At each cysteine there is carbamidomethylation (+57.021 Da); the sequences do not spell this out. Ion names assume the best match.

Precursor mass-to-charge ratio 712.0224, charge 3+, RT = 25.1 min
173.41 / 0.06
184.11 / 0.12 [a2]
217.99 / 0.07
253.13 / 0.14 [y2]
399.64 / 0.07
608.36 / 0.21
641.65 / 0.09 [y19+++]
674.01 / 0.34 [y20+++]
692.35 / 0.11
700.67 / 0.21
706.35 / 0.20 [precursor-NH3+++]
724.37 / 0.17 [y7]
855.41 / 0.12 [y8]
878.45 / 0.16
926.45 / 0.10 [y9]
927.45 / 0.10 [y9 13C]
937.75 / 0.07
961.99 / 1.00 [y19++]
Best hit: NPPAGSYHLGTIAMANTGKPH - strong
Modified residues: none | Protein: Peptidyl-prolyl cis-trans isomerase (cypB, A0A0D8FTG1) | Taxon: Ferrimicrobium acidiphilum | Specificity: one end was not made by the enzyme

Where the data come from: Species sampled: Ferrimicrobium acidiphilum DSM 19497. Experimental condition: strain: DSM 19497; material: cells. Digestion protease: trypsin. Data were collected with HCD fragmentation on Orbitrap Fusion.